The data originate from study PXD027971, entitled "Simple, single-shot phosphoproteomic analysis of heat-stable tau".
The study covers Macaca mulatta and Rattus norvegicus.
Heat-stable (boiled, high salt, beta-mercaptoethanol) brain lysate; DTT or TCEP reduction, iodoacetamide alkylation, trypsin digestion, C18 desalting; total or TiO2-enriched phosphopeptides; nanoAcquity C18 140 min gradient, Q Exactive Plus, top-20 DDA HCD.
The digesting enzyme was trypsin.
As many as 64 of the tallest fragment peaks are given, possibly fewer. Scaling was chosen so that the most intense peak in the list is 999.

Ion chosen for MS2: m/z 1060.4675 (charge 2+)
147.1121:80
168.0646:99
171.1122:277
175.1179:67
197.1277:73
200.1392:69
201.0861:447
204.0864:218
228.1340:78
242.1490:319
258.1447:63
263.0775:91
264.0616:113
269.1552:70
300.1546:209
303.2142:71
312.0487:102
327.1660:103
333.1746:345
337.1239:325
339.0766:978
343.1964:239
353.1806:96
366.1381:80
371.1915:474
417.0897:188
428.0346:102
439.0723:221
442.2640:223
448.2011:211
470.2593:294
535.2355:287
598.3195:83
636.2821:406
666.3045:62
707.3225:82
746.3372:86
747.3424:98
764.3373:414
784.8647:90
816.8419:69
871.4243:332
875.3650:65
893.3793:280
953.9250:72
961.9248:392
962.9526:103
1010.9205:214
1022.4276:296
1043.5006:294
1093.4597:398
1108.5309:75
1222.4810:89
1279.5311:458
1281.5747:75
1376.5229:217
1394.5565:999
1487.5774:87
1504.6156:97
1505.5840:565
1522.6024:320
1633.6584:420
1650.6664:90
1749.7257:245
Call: GLAEVQQDGEAEEGATSDGEK, 99%
PTMs: none
Precursor mass error: +0.7 ppm
Matched intensity: 66%
Bond coverage: 17 of 20
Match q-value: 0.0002
Residues the ladder does not order: G1-L2, G9-E10, G19-E20
Peak assignments: 147.1121 (y1) | 171.1122 (b2) | 200.1392 (internal-VQ-CO) | 201.0861 (internal-AE) | 228.1340 (internal-VQ) | 242.1490 (b3) | 258.1447 (y2-H2O) | 300.1546 (internal-AEV) | 333.1746 (y3) | 343.1964 (a4) | 353.1806 (b4-H2O) | 371.1915 (b4) | 442.2640 (a5) | 448.2011 (y4) | 470.2593 (b5) | 535.2355 (y5) | 598.3195 (b6) | 636.2821 (y6) | 707.3225 (y7) | 746.3372 (y8-H2O) | 764.3373 (y8) | 816.8419 (y16-H2O²⁺) | 875.3650 (y17²⁺) | 893.3793 (y9) | 1022.4276 (y10) | 1093.4597 (y11) | 1279.5311 (y13) | 1376.5229 (y14-H2O) | 1394.5565 (y14) | 1504.6156 (y15-H2O) | 1505.5840 (y15-NH3) | 1522.6024 (y15) | 1633.6584 (y16-NH3) | 1650.6664 (y16) | 1749.7257 (y17)